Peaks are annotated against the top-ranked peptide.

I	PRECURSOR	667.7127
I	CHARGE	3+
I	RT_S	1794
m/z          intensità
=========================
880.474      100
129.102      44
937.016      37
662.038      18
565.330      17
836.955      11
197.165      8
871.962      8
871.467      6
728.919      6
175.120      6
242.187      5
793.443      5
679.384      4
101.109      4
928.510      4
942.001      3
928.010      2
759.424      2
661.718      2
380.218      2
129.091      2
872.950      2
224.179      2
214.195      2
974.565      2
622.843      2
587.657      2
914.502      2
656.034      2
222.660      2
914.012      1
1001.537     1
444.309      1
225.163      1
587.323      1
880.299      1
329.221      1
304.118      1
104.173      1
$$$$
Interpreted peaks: [(101.109, "a1"), (175.120, "y1"), (214.195, "a2"), (222.660, "y3^2+"), (224.179, "b2-18"), (225.163, "b2-17"), (242.187, "b2"), (304.118, "int(SSE)"), (329.221, "b3"), (380.218, "y5^2+"), (444.309, "y3"), (565.330, "y8^2+"), (622.843, "y9^2+"), (662.038, "parent-17^3+"), (679.384, "y10^2+"), (728.919, "y11^2+"), (759.424, "y5"), (793.443, "y12^2+"), (836.955, "y13^2+"), (871.467, "y14-18^2+"), (871.962, "y14-17^2+"), (880.474, "y14^2+"), (914.012, "b15^2+"), (928.010, "y15-18^2+"), (928.510, "y15-17^2+"), (937.016, "y15^2+")]
Hits:
1. KISSEVLDKLEWEIRR, probability 0.99
Modified residues: none | Molecular formula: C89H149N25O27 | Monoisotopic mass: 2000.1055 Da | Backbone bonds with an ion: 11 of 15 | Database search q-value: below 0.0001 | Species: Methanococcus maripaludis | Stretches of unproven order: K9-E11, W12-E13, I14-R15

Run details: The study's record names Nitratidesulfovibrio vulgaris str. Hildenborough and Methanococcus maripaludis S2. The sample: treatment: monoculture; material: whole cells; medium: CCMA medium, anaerobic, 37 °C; time: stationary phase. The peptides result from digestion with trypsin. Acquisition: HCD on Orbitrap Exploris 480.